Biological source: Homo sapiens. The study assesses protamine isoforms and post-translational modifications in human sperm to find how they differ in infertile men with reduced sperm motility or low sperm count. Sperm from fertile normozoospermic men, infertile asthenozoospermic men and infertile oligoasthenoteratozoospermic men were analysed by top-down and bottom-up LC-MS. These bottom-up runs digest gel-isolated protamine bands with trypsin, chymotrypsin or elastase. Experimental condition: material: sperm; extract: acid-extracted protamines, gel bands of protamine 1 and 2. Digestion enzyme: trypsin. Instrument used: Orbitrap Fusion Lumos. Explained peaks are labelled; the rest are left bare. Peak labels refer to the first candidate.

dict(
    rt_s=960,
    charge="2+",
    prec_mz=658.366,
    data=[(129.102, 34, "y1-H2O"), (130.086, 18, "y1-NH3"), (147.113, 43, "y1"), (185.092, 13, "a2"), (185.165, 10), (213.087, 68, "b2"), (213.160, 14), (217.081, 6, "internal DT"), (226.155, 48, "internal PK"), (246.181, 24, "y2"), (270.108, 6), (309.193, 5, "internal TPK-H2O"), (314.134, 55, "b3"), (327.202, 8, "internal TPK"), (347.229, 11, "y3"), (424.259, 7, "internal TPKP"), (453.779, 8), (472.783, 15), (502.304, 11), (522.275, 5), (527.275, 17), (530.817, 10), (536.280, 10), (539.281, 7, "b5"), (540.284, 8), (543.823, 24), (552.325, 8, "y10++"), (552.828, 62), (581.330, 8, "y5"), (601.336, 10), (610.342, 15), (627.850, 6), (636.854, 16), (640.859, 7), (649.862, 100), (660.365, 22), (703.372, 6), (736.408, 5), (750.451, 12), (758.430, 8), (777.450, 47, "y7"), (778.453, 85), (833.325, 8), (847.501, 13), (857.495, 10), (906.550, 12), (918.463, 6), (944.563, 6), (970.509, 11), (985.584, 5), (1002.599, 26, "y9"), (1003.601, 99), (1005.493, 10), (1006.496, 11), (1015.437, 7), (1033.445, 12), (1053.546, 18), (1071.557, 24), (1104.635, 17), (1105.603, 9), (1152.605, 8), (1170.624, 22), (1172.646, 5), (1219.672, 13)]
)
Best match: PDTPKPVSFTVK
P(correct): 0.99
Mods: none
Chemical formula: C61H98N14O18
Theoretical neutral mass: 1314.7184 Da
Explained intensity: 35%
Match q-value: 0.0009